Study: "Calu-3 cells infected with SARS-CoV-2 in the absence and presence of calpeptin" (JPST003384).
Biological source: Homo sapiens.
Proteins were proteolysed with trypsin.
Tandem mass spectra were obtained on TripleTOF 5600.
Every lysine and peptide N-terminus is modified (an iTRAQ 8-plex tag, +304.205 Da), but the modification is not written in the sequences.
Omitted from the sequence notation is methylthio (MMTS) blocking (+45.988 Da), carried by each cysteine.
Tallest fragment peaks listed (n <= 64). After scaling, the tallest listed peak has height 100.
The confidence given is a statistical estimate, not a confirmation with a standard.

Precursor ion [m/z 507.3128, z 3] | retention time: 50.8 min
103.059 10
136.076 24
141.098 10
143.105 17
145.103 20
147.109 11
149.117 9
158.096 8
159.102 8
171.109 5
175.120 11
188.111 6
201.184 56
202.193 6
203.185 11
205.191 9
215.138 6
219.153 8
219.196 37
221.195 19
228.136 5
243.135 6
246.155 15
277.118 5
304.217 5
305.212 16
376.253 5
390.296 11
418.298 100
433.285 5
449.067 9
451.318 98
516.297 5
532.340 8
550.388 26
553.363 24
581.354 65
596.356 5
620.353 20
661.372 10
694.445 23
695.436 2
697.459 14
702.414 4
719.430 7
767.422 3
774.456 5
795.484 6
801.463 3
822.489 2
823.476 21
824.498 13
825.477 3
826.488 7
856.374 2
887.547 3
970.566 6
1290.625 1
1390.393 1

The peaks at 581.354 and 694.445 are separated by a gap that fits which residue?
The two peaks differ by 113.091; this matches leucine or isoleucine (L/I), residue mass 113.084.

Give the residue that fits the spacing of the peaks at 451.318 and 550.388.
The separation is 99.070, consistent with valine (V) at residue mass 99.068.

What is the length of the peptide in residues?
The peptide is 7 residues long.

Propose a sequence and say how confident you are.
LYIEFVK
Estimated confidence: 0.90

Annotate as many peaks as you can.
136.076 -> immonium Y, 215.138 -> int IE-CO, 243.135 -> int IE, 277.118 -> int EF, 305.212 -> whole tag, 390.296 -> a1, 418.298 -> b1, 451.318 -> y1, 550.388 -> y2, 553.363 -> a2, 581.354 -> b2, 694.445 -> b3, 697.459 -> y3, 823.476 -> b4, 826.488 -> y4, 970.566 -> b5

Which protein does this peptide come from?
Malectin (MLEC, Q14165), residues 191 to 197.

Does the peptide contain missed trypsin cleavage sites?
No missed cleavages.